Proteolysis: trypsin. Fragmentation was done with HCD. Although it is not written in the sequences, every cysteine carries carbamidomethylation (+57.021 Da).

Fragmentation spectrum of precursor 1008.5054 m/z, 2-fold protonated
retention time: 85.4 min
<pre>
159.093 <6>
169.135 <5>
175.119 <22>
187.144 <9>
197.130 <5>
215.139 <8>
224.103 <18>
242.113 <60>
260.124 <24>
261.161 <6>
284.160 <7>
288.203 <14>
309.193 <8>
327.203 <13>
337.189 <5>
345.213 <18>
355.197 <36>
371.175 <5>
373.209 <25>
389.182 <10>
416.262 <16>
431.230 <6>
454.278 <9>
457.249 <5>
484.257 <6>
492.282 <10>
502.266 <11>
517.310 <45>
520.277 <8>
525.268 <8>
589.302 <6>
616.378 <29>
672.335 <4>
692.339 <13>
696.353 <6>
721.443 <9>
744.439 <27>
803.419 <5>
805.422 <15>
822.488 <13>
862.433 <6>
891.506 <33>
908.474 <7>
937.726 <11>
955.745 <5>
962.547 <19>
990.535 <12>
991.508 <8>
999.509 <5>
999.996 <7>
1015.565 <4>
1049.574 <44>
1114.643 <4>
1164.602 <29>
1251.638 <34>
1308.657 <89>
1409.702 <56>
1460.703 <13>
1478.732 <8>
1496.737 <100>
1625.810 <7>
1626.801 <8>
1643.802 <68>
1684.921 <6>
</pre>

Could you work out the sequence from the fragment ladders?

Neutral precursor mass: 2014.996 Da, from m/z 1008.5054 at charge 2+.

Beginning at water plus a proton (19.018), read the y ions from the C-terminus:
y1 175.119: +156.101 = R
y2 288.203: +113.084 = L/I
y3 416.262: +128.059 = Q
y4 517.310: +101.048 = T
y5 616.378: +99.068 = V
y6 744.439: +128.061 = Q
y7 891.506: +147.067 = F
y8 962.547: +71.041 = A
y9 1049.574: +87.027 = S
y10 1164.602: +115.028 = D
y11 1251.638: +87.036 = S
y12 1308.657: +57.019 = G
y13 1409.702: +101.045 = T
y14 1496.737: +87.035 = S
y15 1643.802: +147.065 = F
What is left from the last y ion to MH+: 372.20 = an open gap

The b series is read from the N-terminus and starts from a proton (1.007):
b? 260.124: +259.117 = a gap that could be C(+57.02) + V, or K + M, or M + Q
b? 373.209: +113.085 = L/I
b? 520.277: +147.068 = F

From these steps alone: <gap 259.117>LFSTGSDSAFQVTQLR. Any L could be I.

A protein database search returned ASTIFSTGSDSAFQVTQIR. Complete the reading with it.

259.117 Da is AST, whose residues add up to 259.117.
Peptide mass: 2014.996 Da (calculated).

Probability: 99%
Assignments: {"y1": 175.119, "int TI-CO": 187.144, "int TI-H2O": 197.130, "int TI": 215.139, "b3-H2O": 242.113, "b3": 260.124, "int IF": 261.161, "y2": 288.203, "a4": 345.213, "b4-H2O": 355.197, "b4": 373.209, "y3": 416.262, "a5": 492.282, "b5-H2O": 502.266, "y4": 517.310, "b5": 520.277, "b6-H2O": 589.302, "y5": 616.378, "y13-H2O 2+": 696.353, "y6": 744.439, "y7": 891.506, "y8": 962.547, "precursor-H2O 2+": 999.509, "precursor-NH3 2+": 999.996, "y9": 1049.574, "y10": 1164.602, "y11": 1251.638, "y12": 1308.657, "y13": 1409.702, "y14-H2O": 1478.732, "y14": 1496.737, "y15": 1643.802}